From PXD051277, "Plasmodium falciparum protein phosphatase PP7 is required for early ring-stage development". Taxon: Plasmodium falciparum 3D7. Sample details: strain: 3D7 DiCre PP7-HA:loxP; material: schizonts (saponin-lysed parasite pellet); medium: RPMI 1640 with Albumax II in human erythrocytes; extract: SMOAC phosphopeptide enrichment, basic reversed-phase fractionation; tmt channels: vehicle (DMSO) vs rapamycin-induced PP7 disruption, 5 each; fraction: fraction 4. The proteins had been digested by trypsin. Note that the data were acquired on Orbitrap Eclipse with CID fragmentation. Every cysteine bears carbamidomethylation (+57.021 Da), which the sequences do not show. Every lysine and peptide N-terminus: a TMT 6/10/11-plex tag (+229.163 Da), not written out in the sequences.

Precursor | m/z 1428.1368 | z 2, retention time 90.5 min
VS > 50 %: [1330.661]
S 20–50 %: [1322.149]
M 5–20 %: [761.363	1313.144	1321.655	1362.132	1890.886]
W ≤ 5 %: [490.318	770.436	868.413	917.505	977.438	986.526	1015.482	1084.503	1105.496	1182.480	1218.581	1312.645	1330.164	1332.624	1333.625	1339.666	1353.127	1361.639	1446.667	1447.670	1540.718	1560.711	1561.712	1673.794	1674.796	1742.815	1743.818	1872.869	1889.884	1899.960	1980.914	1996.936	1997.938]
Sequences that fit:
1. NTSNDSEQINNNLS[+79.9663]FPNS[+79.9663]NK 0.99
Modifications: phosphorylation on S14 and phosphorylation on S18
Calculated monoisotopic mass: 2854.2578 Da
Bond coverage: 11 of 19
Source protein: Uncharacterized protein (PF3D7_0822900, Q8IB63)
Position in protein: 1015-1034
Species: Plasmodium falciparum
Observed mass: 2854.259 Da
Peaks accounted for: 490.318 -> y2 | 761.363 -> b5 | 770.436 -> y5-98 | 868.413 -> y5 | 917.505 -> y6-98 | 977.438 -> b7 | 1015.482 -> y6 | 1084.503 -> y7-98 | 1105.496 -> b8 | 1182.480 -> y7 | 1218.581 -> b9 | 1332.624 -> b10 | 1333.625 -> b10+i | 1446.667 -> b11 | 1447.670 -> b11+i | 1560.711 -> b12 | 1561.712 -> b12+i | 1673.794 -> b13 | 1674.796 -> b13+i | 1742.815 -> b14-98 | 1743.818 -> b14-98+i | 1889.884 -> b15-98 | 1996.936 -> y15-98